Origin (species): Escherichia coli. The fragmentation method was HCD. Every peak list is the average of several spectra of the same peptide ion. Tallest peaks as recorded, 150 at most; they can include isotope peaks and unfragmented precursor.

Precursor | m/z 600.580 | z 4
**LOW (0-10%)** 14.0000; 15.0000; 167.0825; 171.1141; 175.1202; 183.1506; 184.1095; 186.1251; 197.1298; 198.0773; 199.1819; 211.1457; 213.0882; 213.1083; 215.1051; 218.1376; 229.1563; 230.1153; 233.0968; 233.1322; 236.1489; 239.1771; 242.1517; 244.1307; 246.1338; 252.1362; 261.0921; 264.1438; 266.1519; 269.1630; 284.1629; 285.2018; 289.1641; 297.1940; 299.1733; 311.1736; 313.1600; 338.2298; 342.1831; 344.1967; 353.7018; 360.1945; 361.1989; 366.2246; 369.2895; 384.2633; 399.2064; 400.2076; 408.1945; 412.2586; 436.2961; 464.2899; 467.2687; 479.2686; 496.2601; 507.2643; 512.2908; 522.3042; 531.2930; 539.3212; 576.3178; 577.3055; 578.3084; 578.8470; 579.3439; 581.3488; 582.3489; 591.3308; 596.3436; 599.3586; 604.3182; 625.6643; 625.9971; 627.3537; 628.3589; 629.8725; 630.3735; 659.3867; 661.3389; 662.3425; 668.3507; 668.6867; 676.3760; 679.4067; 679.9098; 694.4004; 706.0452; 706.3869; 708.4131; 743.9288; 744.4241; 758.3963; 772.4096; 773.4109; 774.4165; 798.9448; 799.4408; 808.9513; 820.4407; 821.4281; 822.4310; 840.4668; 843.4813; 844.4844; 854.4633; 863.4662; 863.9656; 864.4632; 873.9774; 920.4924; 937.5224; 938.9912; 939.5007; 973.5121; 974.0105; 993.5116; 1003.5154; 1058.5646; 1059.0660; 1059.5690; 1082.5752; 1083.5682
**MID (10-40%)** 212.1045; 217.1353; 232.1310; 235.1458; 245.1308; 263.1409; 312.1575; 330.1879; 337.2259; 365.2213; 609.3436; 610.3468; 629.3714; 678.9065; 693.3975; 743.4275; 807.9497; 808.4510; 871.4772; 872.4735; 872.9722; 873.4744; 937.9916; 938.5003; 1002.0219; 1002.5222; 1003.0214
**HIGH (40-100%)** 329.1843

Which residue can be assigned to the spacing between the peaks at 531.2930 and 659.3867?
A difference of 128.0937 is observed; it matches lysine (K), residue mass 128.0950.

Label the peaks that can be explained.
171.1141 (b2) | 175.1202 (y1) | 242.1517 (int IGA) | 266.1519 (y4 2+) | 289.1641 (y2) | 436.2961 (b5-H2O) | 522.3042 (y8 2+) | 531.2930 (y4) | 578.8470 (y9 2+) | 579.3439 (y9 2+ iso1) | 625.6643 (y15 3+) | 625.9971 (y15 3+ iso1) | 629.3714 (y10 2+) | 629.8725 (y10 2+ iso1) | 630.3735 (y10 2+ iso2) | 659.3867 (y5) | 668.3507 (y17 3+) | 668.6867 (y17 3+ iso1) | 678.9065 (y11 2+) | 679.4067 (y11 2+ iso1) | 679.9098 (y11 2+ iso2) | 706.0452 (y18 3+) | 706.3869 (y18 3+ iso1) | 743.4275 (y12 2+) | 743.9288 (y12 2+ iso1) | 744.4241 (y12 2+ iso2) | 798.9448 (y13-H2O 2+) | 799.4408 (y13-H2O 2+ iso1) | 807.9497 (y13 2+) | 808.4510 (y13 2+ iso1) | 808.9513 (y13 2+ iso2) | 863.4662 (y14-H2O 2+) | 863.9656 (y14-H2O 2+ iso1) | 864.4632 (y14-H2O 2+ iso2) | 872.4735 (y14 2+) | 872.9722 (y14 2+ iso1) | 873.4744 (y14 2+ iso2) | 873.9774 (y14 2+ iso3) | 937.9916 (y15 2+) | 938.5003 (y15 2+ iso1) | 938.9912 (y15 2+ iso2) | 939.5007 (y15 2+ iso3) | 973.5121 (y16 2+) | 974.0105 (y16 2+ iso1) | 993.5116 (y17-NH3 2+) | 1002.0219 (y17 2+) | 1002.5222 (y17 2+ iso1) | 1003.0214 (y17 2+ iso2) | 1003.5154 (y17 2+ iso3) | 1058.5646 (y18 2+) | 1059.0660 (y18 2+ iso1) | 1059.5690 (y18 2+ iso2)

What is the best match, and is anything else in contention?
IGIIGAMEEEVTLLRDKIENR (99%)

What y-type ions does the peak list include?
y1, y2, y4, y5, y8, y9, y10, y11, y12, y13, y14, y15, y16, y17 and y18.

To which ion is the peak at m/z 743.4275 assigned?
m/z: 743.4275 | Ion: y12 2+ | Description: the last 12 residues (EVTLLRDKIENR), charge 2+